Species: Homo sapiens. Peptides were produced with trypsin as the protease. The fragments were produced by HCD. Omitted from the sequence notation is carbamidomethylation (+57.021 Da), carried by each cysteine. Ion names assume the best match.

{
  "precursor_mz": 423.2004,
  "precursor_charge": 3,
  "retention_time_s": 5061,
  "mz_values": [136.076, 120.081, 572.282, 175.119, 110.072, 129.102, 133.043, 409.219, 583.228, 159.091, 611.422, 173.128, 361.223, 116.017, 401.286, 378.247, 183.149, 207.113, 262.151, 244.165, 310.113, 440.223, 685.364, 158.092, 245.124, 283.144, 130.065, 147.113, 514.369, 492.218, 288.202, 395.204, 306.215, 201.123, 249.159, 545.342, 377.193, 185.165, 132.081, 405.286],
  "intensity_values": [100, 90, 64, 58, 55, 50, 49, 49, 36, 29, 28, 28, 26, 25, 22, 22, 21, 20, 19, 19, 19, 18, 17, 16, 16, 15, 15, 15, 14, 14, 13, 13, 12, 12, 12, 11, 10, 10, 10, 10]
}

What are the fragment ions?
175.119 → y1 +R
262.151 → y2 +S
409.219 → y3 +F
572.282 → y4 +Y
685.364 → y5 +I
310.113 → b3 +HN[+0.9840]G
583.228 → b5 +IC
158.092 → y1-NH3
245.124 → y2-NH3
110.072 → immonium H
120.081 → immonium F
133.043 → immonium C(cam)
136.076 → immonium Y

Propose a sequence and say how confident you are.
HN[+0.9840]GICIYFSR - 99%

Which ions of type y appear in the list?
y1, y2, y3, y4 and y5.

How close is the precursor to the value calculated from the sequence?
The calculated m/z comes out at 423.2011, for an error of -1.7 ppm.